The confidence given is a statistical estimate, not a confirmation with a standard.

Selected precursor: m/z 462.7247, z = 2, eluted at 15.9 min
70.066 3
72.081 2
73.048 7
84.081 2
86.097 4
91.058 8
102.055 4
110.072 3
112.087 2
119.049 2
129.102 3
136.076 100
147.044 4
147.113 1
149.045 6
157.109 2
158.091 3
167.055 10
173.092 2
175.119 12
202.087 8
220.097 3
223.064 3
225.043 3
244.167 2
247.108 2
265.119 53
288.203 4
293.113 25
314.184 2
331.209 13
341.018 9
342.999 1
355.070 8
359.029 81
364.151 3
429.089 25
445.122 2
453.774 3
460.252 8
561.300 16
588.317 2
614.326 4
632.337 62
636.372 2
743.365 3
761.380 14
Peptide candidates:
  YEATEGVR 99%
Modifications: none; Formula: C39H61N11O15; Share of listed intensity explained: 61%; Bond coverage: 6 of 7; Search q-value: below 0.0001; From protein: Carnitine O-acetyltransferase (FRAAL1805, Q0RPS4); Residues: 75-82; Species: Frankia alni
Matched peaks:
70.066 3 n/a
72.081 2 imm. V
73.048 7 n/a
84.081 2 n/a
86.097 4 n/a
91.058 8 n/a
102.055 4 imm. E
110.072 3 n/a
112.087 2 imm. R-NH3
119.049 2 n/a
129.102 3 n/a
136.076 100 imm. Y
147.044 4 n/a
147.113 1 n/a
149.045 6 n/a
157.109 2 y1-H2O
158.091 3 y1-NH3
167.055 10 n/a
173.092 2 int AT
175.119 12 y1
202.087 8 n/a
220.097 3 n/a
223.064 3 n/a
225.043 3 n/a
244.167 2 n/a
247.108 2 n/a
265.119 53 a2
288.203 4 n/a
293.113 25 b2
314.184 2 y3-NH3
331.209 13 y3
341.018 9 n/a
342.999 1 n/a
355.070 8 n/a
359.029 81 n/a
364.151 3 b3
429.089 25 n/a
445.122 2 n/a
453.774 3 n/a
460.252 8 y4
561.300 16 y5
588.317 2 n/a
614.326 4 y6-H2O
632.337 62 y6
636.372 2 n/a
743.365 3 y7-H2O
761.380 14 y7

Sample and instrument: Taxon: Frankia alni ACN14a. Sample details: strain: ACN14a. The digest was prepared with trypsin. The peptides were measured on Q Exactive.